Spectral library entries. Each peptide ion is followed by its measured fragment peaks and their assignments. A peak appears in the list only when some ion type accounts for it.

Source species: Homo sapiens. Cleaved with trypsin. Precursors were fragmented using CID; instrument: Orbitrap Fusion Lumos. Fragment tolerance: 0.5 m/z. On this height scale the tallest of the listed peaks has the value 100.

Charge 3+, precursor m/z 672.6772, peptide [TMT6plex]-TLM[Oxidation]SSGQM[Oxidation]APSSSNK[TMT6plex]
376.3 7 y1
425.1 56 y6²⁺
460.5 11 y7²⁺
490.3 13 y2
491.3 5 y2 isotope
534.0 7 y8²⁺
549.6 62 b8²⁺
577.4 14 y3
585.2 100 b9²⁺
591.4 7 b3
664.5 6 y4
830.5 5 y6-H2O
848.6 44 y6
919.6 6 y7
950.6 5 b7
1168.7 16 b9
Posterior probability: 99%

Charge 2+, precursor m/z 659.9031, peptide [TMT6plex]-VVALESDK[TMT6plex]
301.3 15 a1
329.3 48 b1
359.3 11 y1-NH3
376.3 100 y1
428.4 39 b2
499.4 35 b3
578.4 35 y3
612.5 43 b4
650.9 41 precursor-H2O²⁺
707.4 34 y4
741.5 44 b5
820.6 33 y5
891.6 45 y6
943.7 94 b7
990.7 72 y7
Posterior probability: 99%

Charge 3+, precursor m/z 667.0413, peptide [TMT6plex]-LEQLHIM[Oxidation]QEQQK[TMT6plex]
376.4 38 y1
426.0 100 b5²⁺
482.6 42 b6²⁺
504.4 32 y2
556.1 64 b7²⁺
600.4 19 b3
632.5 46 y3
633.5 19 y3 isotope
684.8 42 b9²⁺
713.5 47 b4
714.6 24 b4 isotope
761.5 30 y4
762.5 17 y4 isotope
850.6 36 b5
889.6 40 y5
890.6 28 y5 isotope
963.7 14 b6
1036.6 20 y6
Posterior probability: 99%

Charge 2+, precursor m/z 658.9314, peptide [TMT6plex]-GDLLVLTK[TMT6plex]
376.4 55 y1
402.3 100 b2
477.4 66 y2
515.3 53 b3
590.5 89 y3
628.5 97 b4
650.0 91 precursor-H2O²⁺
689.6 75 y4
727.5 85 b5
802.6 53 y5
840.6 58 b6
915.7 93 y6
941.7 25 b7
Posterior probability: 99%